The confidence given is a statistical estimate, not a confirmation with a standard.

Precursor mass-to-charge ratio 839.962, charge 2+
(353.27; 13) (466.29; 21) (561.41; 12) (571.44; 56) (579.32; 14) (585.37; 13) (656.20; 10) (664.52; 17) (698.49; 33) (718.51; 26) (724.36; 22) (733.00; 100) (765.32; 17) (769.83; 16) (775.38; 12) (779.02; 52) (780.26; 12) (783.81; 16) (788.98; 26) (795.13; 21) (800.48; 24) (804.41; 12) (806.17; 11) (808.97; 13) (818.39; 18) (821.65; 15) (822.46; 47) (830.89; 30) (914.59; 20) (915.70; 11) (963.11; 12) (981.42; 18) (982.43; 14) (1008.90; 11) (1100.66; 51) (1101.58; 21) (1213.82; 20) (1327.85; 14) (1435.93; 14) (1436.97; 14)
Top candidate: ITHNLGETDVKLNPK, probability 0.99
Monoisotopic mass: 1677.9050 Da; Matched intensity: 54%; Cleavages seen: 8 of 14; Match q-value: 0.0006
Identified fragments: 466.29 b4, 561.41 b5-18, 579.32 b5, 664.52 y12(2+), 698.49 y6, 718.51 b13(2+), 733.00 y13(2+), 765.32 b7, 783.81 y14(2+), 830.89 prec-18(2+), 914.59 y8, 915.70 y8 13C, 981.42 b9, 982.43 b9 13C, 1100.66 y10, 1101.58 y10 13C, 1213.82 y11, 1327.85 y12, 1435.93 b13, 1436.97 b13 13C

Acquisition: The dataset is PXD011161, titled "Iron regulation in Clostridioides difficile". The analysed material came from Clostridioides difficile 050-P50-2011. The sample: material: cells (cytoplasmic proteome); genotype: wild type; treatment: low iron; dose: 0.2 µM iron; time: exponential growth phase; medium: Clostridium difficile minimal medium (CDMM). For digestion, trypsin was used. Acquisition: CID on LTQ Orbitrap Elite. Expect fragment mass errors of up to 0.5 m/z.